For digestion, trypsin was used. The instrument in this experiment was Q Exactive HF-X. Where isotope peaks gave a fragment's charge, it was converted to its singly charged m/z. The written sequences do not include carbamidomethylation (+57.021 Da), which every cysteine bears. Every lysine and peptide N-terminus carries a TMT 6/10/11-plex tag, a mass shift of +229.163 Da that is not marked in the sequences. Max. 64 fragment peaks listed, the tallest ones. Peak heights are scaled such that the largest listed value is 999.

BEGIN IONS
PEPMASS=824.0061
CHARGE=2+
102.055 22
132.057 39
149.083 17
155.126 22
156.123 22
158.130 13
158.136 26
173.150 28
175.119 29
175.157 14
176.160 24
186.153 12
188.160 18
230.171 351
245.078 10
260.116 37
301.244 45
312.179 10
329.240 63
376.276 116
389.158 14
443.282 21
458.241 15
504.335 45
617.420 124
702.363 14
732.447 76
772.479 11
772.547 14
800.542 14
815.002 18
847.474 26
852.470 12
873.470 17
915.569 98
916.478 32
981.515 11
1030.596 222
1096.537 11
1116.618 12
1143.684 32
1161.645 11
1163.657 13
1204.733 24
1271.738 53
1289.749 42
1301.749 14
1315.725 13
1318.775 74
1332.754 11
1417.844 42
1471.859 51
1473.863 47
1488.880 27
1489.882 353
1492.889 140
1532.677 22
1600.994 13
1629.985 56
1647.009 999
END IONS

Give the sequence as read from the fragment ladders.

For precursor m/z 824.0061 and charge 2+: neutral mass 1645.998 Da.

For the y series, read from the C-terminus and start from water plus a proton (19.018):
y1 376.276: +357.258 = K(+229.16)
y2 504.335: +128.059 = Q
y3 617.420: +113.085 = L/I
y4 732.447: +115.027 = D
y5 847.474: +115.027 = D
y6 1204.733: +357.259 = K(+229.16)
y7 1318.775: +114.042 = N
What remains between the final y ion and the whole peptide (MH+)? 328.23 = V with the terminal +229.16

In the b series, reading runs from the N-terminus and begins at a proton (1.007):
b1 329.240: +328.233 = V with the terminal +229.16
b2 443.282: +114.042 = N
b3 800.542: +357.260 = K(+229.16)
b4 915.569: +115.027 = D
b5 1030.596: +115.027 = D
b6 1143.684: +113.088 = L/I
b7 1271.738: +128.054 = Q
From the last b ion to the whole peptide (MH+ - H2O): 357.26 = K(+229.16)

The spectrum matches VNKDDIQK, whose calculated mass is 1645.997 Da. The steps do not tell L from I, so the letters chosen there are not shown by the ladders.

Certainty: 0.99
Assigned peaks: 230.171 whole tag, 301.244 a1, 329.240 b1, 376.276 y1, 443.282 b2, 504.335 y2, 617.420 y3, 702.363 int(NKDD), 732.447 y4, 772.547 a3, 800.542 b3, 815.002 prec-H2O²⁺, 847.474 y5, 915.569 b4, 1030.596 b5, 1143.684 b6, 1204.733 y6, 1271.738 b7, 1301.749 y7-NH3, 1318.775 y7, 1647.009 prec